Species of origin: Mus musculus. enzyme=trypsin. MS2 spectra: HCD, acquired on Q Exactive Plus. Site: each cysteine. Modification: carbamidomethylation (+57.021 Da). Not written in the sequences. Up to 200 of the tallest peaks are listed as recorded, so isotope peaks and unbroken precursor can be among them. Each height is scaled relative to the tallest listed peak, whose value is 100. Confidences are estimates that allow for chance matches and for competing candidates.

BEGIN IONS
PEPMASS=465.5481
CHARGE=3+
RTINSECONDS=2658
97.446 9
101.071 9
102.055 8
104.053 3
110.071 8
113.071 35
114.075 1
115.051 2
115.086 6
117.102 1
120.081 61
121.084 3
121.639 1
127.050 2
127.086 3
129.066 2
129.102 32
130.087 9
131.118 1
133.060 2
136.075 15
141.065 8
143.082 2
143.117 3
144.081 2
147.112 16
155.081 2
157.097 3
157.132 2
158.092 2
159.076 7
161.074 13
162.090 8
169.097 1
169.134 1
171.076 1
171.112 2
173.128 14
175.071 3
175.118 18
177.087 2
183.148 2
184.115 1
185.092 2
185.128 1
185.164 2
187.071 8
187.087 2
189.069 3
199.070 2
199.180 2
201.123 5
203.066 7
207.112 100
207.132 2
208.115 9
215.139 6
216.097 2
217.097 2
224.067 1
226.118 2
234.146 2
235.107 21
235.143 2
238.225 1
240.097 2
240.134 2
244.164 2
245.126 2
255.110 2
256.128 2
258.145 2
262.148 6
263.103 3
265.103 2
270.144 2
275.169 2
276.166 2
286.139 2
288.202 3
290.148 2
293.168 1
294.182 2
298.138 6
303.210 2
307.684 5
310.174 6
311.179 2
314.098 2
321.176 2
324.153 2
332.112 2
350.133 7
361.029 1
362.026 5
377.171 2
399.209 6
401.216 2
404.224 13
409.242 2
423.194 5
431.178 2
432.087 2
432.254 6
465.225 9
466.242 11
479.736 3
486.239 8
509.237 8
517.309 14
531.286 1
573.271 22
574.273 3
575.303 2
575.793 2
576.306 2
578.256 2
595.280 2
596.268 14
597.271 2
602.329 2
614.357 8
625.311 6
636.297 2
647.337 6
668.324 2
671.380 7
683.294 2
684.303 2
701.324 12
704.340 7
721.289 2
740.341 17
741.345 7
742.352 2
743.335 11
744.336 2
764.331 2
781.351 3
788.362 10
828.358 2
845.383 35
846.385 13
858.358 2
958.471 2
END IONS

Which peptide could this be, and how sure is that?
SFDSLGSQSSHSR, probability 0.99

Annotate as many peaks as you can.
- imm(Q), 101.071
- imm(H), 110.071
- imm(F), 120.081
- imm(F) isotope, 121.084
- internal-LG-CO, 143.117
- y1-NH3, 158.092
- internal-LG, 171.112
- internal-SL-CO, 173.128
- internal-SS, 175.071
- y1, 175.118
- internal-SL, 201.123
- internal-DS, 203.066
- a2, 207.112
- a2 isotope, 208.115
- internal-SQ, 216.097
- b2-H2O, 217.097
- b2, 235.107
- internal-SLG-H2O, 240.134
- y2-NH3, 245.126
- internal-SLG, 258.145
- y2, 262.148
- internal-FD, 263.103
- b3, 350.133
- y3, 399.209
- y8++, 423.194
- y9++, 479.736
- y4, 486.239
- y5, 573.271
- y5 isotope, 574.273
- y6-NH3, 684.303
- y6, 701.324
- y7, 788.362
- y8-NH3, 828.358
- y8, 845.383
- y8 isotope, 846.385
- y9, 958.471